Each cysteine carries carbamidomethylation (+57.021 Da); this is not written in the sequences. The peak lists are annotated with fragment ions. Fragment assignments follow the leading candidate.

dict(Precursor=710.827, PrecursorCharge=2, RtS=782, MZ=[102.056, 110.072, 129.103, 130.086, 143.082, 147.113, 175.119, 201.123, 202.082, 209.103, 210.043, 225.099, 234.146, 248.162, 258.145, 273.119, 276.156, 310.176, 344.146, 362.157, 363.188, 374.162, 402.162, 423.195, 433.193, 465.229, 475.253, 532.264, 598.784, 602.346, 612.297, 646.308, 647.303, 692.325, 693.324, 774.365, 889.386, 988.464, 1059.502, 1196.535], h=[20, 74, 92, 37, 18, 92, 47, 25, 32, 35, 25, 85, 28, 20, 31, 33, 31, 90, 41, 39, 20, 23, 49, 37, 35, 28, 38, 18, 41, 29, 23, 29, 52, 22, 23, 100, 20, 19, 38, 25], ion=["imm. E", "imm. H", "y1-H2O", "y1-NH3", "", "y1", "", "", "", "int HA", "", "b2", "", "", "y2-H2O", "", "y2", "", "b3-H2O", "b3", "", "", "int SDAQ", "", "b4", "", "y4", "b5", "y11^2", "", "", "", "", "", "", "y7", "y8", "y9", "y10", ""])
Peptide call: SHHAVDPSDAQEK (prob. 0.99)
Modifications: none
Elemental formula: C58H89N19O23
Matched intensity: 60%
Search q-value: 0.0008
Order not fixed by the main ion series: S1-H2, P7-D9, A10-Q11

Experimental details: Species listed for the study: Caenorhabditis elegans and Homo sapiens. The peptides result from digestion with trypsin. Note that the data were acquired on Q Exactive HF with HCD fragmentation.